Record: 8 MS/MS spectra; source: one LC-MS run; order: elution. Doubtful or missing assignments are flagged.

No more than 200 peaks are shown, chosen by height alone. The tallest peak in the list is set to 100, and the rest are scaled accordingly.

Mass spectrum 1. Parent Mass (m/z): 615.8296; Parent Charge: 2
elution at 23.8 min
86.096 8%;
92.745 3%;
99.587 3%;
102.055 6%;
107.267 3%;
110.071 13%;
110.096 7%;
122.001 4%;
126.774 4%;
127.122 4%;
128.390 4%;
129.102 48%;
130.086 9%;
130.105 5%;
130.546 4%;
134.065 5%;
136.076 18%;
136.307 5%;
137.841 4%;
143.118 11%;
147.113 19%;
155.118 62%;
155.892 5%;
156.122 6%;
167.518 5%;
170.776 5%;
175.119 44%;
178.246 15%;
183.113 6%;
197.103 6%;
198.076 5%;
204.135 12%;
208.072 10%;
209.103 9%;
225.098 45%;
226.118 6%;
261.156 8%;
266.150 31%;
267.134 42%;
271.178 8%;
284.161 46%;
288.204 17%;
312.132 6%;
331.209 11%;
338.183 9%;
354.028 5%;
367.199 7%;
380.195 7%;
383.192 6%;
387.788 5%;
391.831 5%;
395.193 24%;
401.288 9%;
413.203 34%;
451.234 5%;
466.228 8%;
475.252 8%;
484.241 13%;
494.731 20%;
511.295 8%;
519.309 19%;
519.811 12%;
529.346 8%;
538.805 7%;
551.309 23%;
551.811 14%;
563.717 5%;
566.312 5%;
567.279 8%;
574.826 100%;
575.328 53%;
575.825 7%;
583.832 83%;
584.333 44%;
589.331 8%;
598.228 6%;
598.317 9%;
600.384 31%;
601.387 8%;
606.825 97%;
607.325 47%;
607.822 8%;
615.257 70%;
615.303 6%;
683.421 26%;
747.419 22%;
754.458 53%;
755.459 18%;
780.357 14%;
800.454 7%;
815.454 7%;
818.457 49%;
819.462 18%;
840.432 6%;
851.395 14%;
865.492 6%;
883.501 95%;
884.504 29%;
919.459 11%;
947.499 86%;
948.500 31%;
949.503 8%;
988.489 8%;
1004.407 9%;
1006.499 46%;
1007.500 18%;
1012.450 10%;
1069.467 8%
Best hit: [+26.0157]-EKEAM[+15.9949]AQIIR
Match probability: 0.70
Other candidates: none found
Explained peaks:
606.825 precursor-18(2+)
883.501 y8-64
947.499 y8
583.832 precursor-64(2+)
754.458 y7-64
818.457 y7
607.325 precursor-18(2+)+i
284.161 b2
584.333 precursor-64(2+)+i
175.119 y1
267.134 b2-17
413.203 b3
266.150 b2-18
600.384 y5
948.500 y8+i
884.504 y8-64+i
683.421 y6-64
395.193 b3-18
747.419 y6
819.462 y7+i
755.459 y7-64+i
288.204 y2
484.241 b4
401.288 y3
86.096 imm L/I
601.387 y5+i
529.346 y4
271.178 y2-17
466.228 b4-18
567.279 b5-64
949.503 y8+2i
607.822 precursor-18(2+)+2i
102.055 imm E

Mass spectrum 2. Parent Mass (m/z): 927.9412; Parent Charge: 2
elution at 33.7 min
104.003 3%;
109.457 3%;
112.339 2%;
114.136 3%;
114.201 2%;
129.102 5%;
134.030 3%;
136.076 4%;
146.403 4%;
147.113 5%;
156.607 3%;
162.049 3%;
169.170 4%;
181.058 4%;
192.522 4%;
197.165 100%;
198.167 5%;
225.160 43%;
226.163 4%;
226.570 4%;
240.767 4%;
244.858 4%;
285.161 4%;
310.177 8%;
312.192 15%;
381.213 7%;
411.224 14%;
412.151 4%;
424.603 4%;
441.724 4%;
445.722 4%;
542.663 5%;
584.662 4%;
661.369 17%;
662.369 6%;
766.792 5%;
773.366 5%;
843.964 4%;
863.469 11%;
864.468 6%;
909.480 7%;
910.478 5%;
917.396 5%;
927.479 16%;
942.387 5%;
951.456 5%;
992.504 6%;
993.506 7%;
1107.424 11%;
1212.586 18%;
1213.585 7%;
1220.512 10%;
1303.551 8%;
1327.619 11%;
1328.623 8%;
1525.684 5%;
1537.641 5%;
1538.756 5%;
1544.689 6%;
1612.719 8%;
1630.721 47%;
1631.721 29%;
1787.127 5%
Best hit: [+26.0157]-VVSSEDGYETTHITYK
Match probability: 0.75
Other candidates: none found
Explained peaks:
197.165 a2
1630.721 y14
225.160 b2
1631.721 y14+i
1212.586 y10
661.369 y5
312.192 b3
411.224 y3
1327.619 y11
863.469 y7
310.177 y2
1612.719 y14-18
1328.623 y11+i
1213.585 y10+i
381.213 b4-18
993.506 y8+i
662.369 y5+i
992.504 y8
864.468 y7+i
198.167 a2+i
1525.684 y13-18
773.366 b14(2+)
147.113 y1
129.102 y1-18
226.163 b2+i
136.076 imm Y

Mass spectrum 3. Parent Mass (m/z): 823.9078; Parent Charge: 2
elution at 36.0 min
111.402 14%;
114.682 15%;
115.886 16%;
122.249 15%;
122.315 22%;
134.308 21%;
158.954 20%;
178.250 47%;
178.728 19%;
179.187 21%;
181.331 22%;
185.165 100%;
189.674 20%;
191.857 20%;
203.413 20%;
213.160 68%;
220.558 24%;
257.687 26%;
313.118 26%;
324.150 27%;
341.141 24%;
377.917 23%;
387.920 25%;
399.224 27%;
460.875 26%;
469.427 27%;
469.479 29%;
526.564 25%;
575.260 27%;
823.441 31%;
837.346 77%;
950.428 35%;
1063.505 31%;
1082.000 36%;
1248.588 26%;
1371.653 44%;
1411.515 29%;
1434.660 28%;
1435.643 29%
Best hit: VLADGGALIMMSHM[+15.9949]GK
Match probability: 0.85
Other candidates: none found
Explained peaks:
185.165 a2
837.346 y7
213.160 b2
950.428 y8
1063.505 y9
1434.660 y14
575.260 y5
399.224 b4
1248.588 y12

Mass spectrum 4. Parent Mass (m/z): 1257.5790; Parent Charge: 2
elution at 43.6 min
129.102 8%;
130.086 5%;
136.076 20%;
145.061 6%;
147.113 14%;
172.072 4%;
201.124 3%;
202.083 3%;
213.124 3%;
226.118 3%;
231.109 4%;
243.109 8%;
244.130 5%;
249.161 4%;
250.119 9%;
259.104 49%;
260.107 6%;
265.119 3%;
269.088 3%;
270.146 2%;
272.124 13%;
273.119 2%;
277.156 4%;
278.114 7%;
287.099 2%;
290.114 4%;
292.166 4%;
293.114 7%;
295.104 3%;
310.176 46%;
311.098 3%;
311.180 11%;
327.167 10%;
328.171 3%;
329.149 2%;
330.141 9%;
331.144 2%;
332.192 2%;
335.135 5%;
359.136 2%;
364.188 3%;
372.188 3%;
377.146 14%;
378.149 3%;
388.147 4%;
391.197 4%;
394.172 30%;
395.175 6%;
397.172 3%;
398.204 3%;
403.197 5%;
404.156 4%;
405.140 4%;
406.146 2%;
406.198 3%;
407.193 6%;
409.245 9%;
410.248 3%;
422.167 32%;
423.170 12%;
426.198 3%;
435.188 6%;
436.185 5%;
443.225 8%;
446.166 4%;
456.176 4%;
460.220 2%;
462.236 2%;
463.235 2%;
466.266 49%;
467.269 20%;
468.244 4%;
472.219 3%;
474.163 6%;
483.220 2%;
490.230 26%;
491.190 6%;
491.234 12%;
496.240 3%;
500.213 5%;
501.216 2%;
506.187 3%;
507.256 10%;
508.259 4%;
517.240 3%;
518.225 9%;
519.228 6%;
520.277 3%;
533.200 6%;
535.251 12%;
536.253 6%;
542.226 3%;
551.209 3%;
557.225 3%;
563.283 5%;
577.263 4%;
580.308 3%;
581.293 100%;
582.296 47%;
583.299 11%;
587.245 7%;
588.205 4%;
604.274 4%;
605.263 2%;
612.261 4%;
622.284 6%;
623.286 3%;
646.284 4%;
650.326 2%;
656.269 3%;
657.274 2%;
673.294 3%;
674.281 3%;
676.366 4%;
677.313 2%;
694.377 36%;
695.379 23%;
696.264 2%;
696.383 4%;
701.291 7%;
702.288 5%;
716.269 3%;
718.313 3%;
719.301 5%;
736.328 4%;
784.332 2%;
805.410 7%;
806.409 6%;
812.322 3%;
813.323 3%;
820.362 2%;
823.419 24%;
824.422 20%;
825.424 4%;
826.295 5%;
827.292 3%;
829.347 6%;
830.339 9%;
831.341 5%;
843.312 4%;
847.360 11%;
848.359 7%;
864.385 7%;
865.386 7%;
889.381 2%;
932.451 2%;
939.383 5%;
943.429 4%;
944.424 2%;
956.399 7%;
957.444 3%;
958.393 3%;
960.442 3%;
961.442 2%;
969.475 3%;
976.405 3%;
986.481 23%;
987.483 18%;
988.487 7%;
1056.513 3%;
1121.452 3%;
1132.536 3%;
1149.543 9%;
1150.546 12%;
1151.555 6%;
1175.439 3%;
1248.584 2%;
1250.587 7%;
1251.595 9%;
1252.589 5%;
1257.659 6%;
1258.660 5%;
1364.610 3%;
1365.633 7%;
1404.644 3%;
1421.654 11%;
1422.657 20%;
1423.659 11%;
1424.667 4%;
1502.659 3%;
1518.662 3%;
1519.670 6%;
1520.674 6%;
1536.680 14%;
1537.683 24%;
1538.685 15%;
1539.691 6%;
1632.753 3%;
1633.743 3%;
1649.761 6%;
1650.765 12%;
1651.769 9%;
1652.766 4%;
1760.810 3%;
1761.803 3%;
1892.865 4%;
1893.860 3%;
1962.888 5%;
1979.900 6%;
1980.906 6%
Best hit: unassigned

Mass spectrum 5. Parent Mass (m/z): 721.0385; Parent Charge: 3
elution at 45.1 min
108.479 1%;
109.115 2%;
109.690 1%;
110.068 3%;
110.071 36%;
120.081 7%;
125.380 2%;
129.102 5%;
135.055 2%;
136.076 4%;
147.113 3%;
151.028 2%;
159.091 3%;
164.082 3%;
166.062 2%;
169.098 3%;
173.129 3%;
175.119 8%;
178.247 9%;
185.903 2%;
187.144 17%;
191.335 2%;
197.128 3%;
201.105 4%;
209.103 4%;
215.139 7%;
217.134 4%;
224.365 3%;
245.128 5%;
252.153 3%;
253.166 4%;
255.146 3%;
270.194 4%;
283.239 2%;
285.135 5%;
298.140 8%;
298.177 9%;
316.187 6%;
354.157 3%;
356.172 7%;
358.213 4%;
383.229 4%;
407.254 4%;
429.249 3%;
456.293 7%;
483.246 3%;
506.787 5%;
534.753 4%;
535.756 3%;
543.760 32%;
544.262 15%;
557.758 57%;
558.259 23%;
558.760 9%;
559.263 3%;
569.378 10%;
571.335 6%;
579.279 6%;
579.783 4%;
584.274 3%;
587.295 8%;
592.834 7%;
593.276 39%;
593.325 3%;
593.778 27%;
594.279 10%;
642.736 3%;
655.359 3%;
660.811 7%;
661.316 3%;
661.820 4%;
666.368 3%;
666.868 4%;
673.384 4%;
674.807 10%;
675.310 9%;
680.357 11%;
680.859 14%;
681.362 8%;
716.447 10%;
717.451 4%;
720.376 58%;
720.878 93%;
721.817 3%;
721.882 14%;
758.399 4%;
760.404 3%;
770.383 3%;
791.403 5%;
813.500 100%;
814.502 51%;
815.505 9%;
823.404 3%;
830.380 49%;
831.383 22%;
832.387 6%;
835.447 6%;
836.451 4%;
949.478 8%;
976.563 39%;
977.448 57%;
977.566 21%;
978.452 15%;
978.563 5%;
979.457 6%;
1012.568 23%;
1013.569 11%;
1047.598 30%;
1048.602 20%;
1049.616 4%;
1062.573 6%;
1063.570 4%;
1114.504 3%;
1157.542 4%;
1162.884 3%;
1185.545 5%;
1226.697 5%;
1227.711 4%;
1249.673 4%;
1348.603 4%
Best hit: IRW[+15.9949]DGADFHAYPFIALPR
Match probability: 0.75
Other candidates: none found
Explained peaks:
813.500 y7
557.758 b9(2+)
977.448 b8
814.502 y7+i
830.380 b7
976.563 y8
593.276 b10(2+)
110.071 imm H
1047.598 y9
593.778 b10(2+)+i
558.259 b9(2+)+i
831.383 b7+i
977.566 y8+i
1048.602 y9+i
978.452 b8+i
716.447 y6
674.807 b11(2+)
594.279 b10(2+)+2i
569.378 y5
558.760 b9(2+)+2i
675.310 b11(2+)+i
815.505 y7+2i
587.295 b4
175.119 y1
120.081 imm F
456.293 y4
592.834 y10(2+)
356.172 internal FHA
832.387 b7+2i
979.457 b8+2i
1185.545 b10
245.128 internal PF
285.135 internal FH
978.563 y8+2i
136.076 imm Y
717.451 y6+i
209.103 internal HA
666.868 y11(2+)+i
253.166 b2-17
217.134 internal PF-28
407.254 y7(2+)
1348.603 b11
270.194 b2
358.213 internal PFI
666.368 y11(2+)
429.249 internal PFIA
559.263 b9(2+)+3i
255.146 y2-17
1114.504 b9
584.274 b10-18(2+)
159.091 imm W

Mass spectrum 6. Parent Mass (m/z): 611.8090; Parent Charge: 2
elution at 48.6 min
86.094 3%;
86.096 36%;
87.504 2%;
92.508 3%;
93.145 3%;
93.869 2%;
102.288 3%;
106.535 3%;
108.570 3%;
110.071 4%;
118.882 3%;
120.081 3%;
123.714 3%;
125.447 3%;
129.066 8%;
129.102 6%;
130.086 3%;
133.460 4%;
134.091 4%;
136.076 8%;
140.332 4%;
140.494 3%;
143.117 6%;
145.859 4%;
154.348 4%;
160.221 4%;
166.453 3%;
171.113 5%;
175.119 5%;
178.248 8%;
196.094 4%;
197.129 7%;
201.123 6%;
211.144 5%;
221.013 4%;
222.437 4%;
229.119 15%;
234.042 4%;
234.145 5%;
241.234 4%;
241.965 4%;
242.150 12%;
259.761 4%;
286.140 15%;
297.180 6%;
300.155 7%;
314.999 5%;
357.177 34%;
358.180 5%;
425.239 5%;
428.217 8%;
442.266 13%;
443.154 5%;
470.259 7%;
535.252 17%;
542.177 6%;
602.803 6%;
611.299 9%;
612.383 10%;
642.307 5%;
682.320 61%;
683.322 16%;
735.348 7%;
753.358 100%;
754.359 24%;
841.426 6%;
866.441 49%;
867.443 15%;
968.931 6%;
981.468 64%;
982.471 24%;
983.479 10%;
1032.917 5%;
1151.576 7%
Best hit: AGLDLAFN[-17.0265]FGSK
Match probability: 0.70
Other candidates: none found
Explained peaks:
753.358 y7
981.468 y9
682.320 y6
866.441 y8
86.096 imm L/I
357.177 b4
982.471 y9+i
754.359 y7+i
535.252 y5
683.322 y6+i
867.443 y8+i
286.140 internal GLD
229.119 internal LD
442.266 a5
242.150 b3
983.479 y9+2i
129.066 b2
470.259 b5
1151.576 y11
300.155 internal DLA
735.348 y7-18
201.123 internal LD-28
143.117 internal GL-28
129.102 y1-18
602.803 precursor-18(2+)
234.145 y2
358.180 b4+i
171.113 internal GL
130.086 y1-17
120.081 imm F

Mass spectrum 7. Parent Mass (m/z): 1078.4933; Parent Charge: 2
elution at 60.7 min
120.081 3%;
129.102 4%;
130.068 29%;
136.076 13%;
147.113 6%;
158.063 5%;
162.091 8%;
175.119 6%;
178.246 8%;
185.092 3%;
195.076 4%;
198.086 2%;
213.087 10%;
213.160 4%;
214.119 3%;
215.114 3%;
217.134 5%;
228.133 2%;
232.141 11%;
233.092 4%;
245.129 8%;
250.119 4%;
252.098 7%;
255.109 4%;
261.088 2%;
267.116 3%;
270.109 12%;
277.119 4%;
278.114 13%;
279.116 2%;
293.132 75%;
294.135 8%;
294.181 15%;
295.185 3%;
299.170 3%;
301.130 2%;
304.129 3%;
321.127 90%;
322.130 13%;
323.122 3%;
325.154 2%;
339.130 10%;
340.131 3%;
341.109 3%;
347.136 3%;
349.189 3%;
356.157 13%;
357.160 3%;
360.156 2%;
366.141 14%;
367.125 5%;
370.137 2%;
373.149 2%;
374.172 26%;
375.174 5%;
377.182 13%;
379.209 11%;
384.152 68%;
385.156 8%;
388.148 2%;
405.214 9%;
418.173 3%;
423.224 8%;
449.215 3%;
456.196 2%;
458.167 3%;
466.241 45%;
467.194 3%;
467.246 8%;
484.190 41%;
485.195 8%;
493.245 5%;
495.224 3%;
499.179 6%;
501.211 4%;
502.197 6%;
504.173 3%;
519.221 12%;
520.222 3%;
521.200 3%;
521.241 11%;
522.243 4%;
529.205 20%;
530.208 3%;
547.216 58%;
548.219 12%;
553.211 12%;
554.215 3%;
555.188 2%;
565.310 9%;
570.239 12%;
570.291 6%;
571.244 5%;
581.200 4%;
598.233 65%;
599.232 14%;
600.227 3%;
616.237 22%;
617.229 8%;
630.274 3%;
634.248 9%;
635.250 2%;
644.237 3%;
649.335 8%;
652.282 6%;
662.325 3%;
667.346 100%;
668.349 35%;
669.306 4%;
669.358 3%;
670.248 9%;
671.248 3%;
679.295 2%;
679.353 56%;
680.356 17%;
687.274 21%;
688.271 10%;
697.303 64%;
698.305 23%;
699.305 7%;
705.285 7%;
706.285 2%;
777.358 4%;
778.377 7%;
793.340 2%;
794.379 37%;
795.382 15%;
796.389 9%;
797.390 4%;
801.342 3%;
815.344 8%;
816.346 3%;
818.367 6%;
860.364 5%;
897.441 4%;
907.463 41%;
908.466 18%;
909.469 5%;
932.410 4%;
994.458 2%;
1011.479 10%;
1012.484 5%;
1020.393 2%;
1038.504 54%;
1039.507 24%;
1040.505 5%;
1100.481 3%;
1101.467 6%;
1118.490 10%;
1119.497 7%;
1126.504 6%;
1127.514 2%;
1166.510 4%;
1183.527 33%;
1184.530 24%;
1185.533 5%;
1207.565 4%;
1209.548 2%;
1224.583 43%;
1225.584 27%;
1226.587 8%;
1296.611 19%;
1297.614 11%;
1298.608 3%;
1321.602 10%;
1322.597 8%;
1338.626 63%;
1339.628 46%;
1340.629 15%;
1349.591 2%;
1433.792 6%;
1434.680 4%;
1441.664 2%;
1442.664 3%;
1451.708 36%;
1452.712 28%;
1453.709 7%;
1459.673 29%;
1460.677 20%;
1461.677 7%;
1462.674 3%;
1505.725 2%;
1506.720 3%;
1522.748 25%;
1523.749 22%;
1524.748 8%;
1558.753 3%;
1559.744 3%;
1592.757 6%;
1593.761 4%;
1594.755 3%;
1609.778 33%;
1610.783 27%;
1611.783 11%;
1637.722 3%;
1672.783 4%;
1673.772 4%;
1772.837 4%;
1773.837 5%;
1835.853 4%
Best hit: [+26.0157]-EGGNYSALNWMIDNVSFGR
Match probability: 0.80
Other candidates: none found
Explained peaks:
384.152 b4
1338.626 y11
547.216 b5
679.353 y6
1038.504 y9
1339.628 y11+i
466.241 y4
1224.583 y10
907.463 y8
794.379 y7
1451.708 y12
1609.778 y14
1452.712 y12+i
1610.783 y14+i
1225.584 y10+i
1522.748 y13
1039.507 y9+i
616.237 b6-18
1523.749 y13+i
687.274 b7-18
529.205 b5-18
908.466 y8+i
680.356 y6+i
795.382 y7+i
1340.629 y11+2i
366.141 b4-18
356.157 a4
136.076 imm Y
278.114 internal NY
270.109 b3
519.221 a5
548.219 b5+i
379.209 y3
1611.783 y14+2i
232.141 y2
213.087 b2
688.271 b7-18+i
1321.602 y11-17
1118.490 b10
634.248 b6
565.310 y5
796.389 y7+2i
1226.587 y10+2i
385.156 b4+i
1524.748 y13+2i
467.246 y4+i
1322.597 y11-17+i
1453.709 y12+2i
705.285 b7
1119.497 b10+i
252.098 b3-18
1592.757 y14-17
175.119 y1
1101.467 b10-17
818.367 b8
367.125 b4-17
1040.505 y9+2i
1773.837 y15+i
909.469 y8+2i
1593.761 y14-17+i
1772.837 y15
777.358 y7-17
1434.680 y12-17
250.119 internal NY-28
1207.565 y10-17
195.076 b2-18
932.410 b9
797.390 y7+3i
520.222 a5+i
530.208 b5-18+i
214.119 internal NV
185.092 a2
801.342 b8-17
662.325 y6-17
120.081 imm F
1100.481 b10-18
215.114 y2-17
449.215 y4-17
299.170 internal ALN
1506.720 y13-17+i
1594.755 y14-17+2i
357.160 a4+i
228.133 internal LN
635.250 b6+i
279.116 internal NY+i
360.156 internal MID
706.285 b7+i
301.130 internal NW
1505.725 y13-17

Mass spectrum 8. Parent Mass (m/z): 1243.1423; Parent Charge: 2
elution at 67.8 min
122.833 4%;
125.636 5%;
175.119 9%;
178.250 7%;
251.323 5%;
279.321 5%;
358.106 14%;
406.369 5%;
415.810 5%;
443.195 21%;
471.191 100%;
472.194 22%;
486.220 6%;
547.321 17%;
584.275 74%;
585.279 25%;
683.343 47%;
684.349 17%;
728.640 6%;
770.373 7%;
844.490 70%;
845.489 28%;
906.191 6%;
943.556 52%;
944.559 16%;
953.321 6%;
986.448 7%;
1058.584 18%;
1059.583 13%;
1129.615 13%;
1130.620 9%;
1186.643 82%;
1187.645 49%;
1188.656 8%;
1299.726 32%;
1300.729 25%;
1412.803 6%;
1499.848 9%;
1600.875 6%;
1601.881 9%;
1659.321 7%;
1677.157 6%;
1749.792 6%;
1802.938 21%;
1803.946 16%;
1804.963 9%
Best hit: C[+39.9949]DVILVSDTSLIGADVPSITTGLR
Match probability: 0.70
Other candidates: none found
Explained peaks:
471.191 b4
1186.643 y12
584.275 b5
844.490 y8
943.556 y9
1187.645 y12+i
683.343 b6
1299.726 y13
845.489 y8+i
1300.729 y13+i
585.279 b5+i
472.194 b4+i
1802.938 y18
443.195 a4
1058.584 y10
547.321 y5
684.349 b6+i
944.559 y9+i
1803.946 y18+i
358.106 b3
1059.583 y10+i
1129.615 y11
1130.620 y11+i
1601.881 y16+i
1804.963 y18+2i
1499.848 y15
175.119 y1
1188.656 y12+2i
770.373 b7
986.448 b9
1412.803 y14
1600.875 y16

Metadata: The sample under study is from Prevotella intermedia ATCC 25611 = DSM 20706. Recorded for this sample: strain: ATCC 25611. The protease here was trypsin. The spectra were recorded on Orbitrap Fusion Lumos.